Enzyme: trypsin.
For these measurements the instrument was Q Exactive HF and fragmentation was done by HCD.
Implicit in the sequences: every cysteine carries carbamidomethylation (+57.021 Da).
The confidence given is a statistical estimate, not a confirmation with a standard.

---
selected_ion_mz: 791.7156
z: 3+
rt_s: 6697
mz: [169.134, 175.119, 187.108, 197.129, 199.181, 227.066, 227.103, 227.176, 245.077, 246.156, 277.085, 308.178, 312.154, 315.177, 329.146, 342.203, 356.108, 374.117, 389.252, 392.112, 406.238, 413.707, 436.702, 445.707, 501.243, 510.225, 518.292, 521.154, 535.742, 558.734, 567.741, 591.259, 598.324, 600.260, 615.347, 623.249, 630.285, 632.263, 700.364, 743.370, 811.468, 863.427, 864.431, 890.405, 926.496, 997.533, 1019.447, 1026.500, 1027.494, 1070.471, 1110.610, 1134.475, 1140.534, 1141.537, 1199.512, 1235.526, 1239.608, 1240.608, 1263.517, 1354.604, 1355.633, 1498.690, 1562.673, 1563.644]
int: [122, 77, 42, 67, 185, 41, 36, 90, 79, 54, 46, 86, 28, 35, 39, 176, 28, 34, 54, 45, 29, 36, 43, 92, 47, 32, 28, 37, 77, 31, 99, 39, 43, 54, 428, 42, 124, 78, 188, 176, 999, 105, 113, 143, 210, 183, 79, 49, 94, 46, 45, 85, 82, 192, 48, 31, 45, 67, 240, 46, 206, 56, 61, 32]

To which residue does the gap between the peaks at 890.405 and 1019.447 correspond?
The gap is 129.042, which matches glutamate (E), residue mass 129.043.

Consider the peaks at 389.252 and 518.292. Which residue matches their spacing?
The residue mass of glutamate (E) is 129.043, which matches the gap of 129.040.

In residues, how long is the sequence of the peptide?
Length: 21 residues.

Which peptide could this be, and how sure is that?
SARGEELM(+15.99)EDELADPVPEITR, probability 99%

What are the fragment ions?
y7 = 811.47; y5 = 615.35; b11 = 1263.52; y8 = 926.50; y9 = 997.53; b7 = 743.37; b8 = 890.41; b6 = 630.29; int. PV-CO = 169.13; y15-H2O++ = 863.43; b10++ = 567.74; b8++ = 445.71; y5++ = 308.18; b10 = 1134.48; b9 = 1019.45; int. ED = 245.08; b11++ = 632.26; y1 = 175.12; int. PV = 197.13; b14 = 1562.67; y3 = 389.25; b11-CH4SO = 1199.51; b5 = 501.24; b10-CH4SO = 1070.47; int. M(+15.99)E = 277.09; y10 = 1110.61; int. M(+15.99)ED = 392.11; y5-NH3 = 598.32; b8-H2O++ = 436.70; int. ED-H2O = 227.07; int. M(+15.99)EDE = 521.15; int. PE = 227.10; b3 = 315.18; b9++ = 510.23; b10-H2O++ = 558.73; a11 = 1235.53; y7++ = 406.24; int. DPV = 312.15; y4 = 518.29
Probably mixed in: IIDVNYYPVEEAR/2 at m/z 790.90, with b2 = 227.18; y2 = 246.16; b3 = 342.20; y6 = 700.36; y9 = 1140.53; y10 = 1239.61